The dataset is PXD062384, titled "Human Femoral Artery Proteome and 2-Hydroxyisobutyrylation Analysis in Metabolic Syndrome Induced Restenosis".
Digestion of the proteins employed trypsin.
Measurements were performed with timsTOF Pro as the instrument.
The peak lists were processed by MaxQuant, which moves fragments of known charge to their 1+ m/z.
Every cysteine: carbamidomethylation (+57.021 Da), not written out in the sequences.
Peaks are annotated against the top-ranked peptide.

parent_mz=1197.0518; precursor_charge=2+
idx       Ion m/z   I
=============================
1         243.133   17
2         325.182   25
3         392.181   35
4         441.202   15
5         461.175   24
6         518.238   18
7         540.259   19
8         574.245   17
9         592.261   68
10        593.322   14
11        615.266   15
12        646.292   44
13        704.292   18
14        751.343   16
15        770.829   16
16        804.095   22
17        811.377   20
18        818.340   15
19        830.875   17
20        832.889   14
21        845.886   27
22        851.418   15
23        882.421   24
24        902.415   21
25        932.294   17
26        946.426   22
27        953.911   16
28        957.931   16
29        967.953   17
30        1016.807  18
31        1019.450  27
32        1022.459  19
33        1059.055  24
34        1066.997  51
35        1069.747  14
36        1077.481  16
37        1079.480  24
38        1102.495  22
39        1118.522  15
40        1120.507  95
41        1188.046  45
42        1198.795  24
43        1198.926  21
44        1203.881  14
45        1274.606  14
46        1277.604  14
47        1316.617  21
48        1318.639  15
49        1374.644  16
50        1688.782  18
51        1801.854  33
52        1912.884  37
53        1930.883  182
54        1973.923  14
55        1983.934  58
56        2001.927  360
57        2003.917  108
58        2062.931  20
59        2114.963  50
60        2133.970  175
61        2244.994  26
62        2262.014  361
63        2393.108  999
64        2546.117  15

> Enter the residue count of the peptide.
Number of residues: 21.

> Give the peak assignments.
mz,ion
392.181,y3
592.261,y5
1077.481,y9
1374.644,y12
518.238,b5
646.292,b6
1019.450,b9
1120.507,b10
1316.617,b12
1688.782,b15
1801.854,b16
1930.883,b17
2001.927,b18
1066.997,b19++
2262.014,b20
243.133,y2-H2O
574.245,y5-H2O
1102.495,b10-H2O
1912.884,b17-H2O
1983.934,b18-H2O
2114.963,b19-H2O
2244.994,b20-NH3
1973.923,a18
1188.046,precursor-H2O++
2393.108,precursor

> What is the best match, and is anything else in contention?
APHPDQPEFTPVQDELEAMEL (0.99)

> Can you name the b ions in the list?
b5, b6, b9, b10, b12, b15, b16, b17, b18, b19 and b20.